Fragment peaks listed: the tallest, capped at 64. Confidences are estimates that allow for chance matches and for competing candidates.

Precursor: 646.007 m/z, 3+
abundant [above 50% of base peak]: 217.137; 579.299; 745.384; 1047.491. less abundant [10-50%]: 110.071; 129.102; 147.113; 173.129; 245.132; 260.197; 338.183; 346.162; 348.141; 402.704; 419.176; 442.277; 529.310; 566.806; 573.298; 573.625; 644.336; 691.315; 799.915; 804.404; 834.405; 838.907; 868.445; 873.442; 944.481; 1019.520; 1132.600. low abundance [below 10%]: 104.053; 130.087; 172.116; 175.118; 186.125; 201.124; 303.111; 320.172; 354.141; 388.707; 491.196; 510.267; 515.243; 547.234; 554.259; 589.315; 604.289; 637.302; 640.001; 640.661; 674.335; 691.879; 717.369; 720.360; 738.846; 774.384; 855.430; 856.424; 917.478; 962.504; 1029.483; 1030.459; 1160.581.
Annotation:
* 104.053 = imm M
* 110.071 = imm H
* 129.102 = y1-H2O
* 130.087 = y1-NH3
* 147.113 = y1
* 173.129 = a2
* 186.125 = GK internal
* 201.124 = b2
* 260.197 = y2
* 320.172 = b3-H2O
* 338.183 = b3
* 346.162 = b6^2+
* 354.141 = HSE internal
* 402.704 = b7^2+
* 510.267 = y9^2+
* 554.259 = b5
* 566.806 = y10^2+
* 579.299 = y15^3+
* 589.315 = y5
* 640.001 = parent-H2O^3+
* 691.315 = b6
* 691.879 = y12^2+
* 720.360 = y6
* 774.384 = b14^2+
* 799.915 = y14^2+
* 804.404 = b7
* 834.405 = y7
* 838.907 = b15^2+
* 868.445 = y15^2+
* 917.478 = b8
* 944.481 = y8-H2O
* 962.504 = y8
* 1019.520 = y9
* 1132.600 = y10
Likeliest peptide: SIHSEHILGKNMAEELK, probability 99%
Mods: none | Chemical formula: C83H138N24O27S | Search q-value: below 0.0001 | Organism: Cellulophaga lytica

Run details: Species listed for the study: Cellulophaga lytica and Pseudosulfitobacter pseudonitzschiae. Protein cleavage by trypsin. The spectra come from Orbitrap Exploris 480, and fragmentation was by HCD.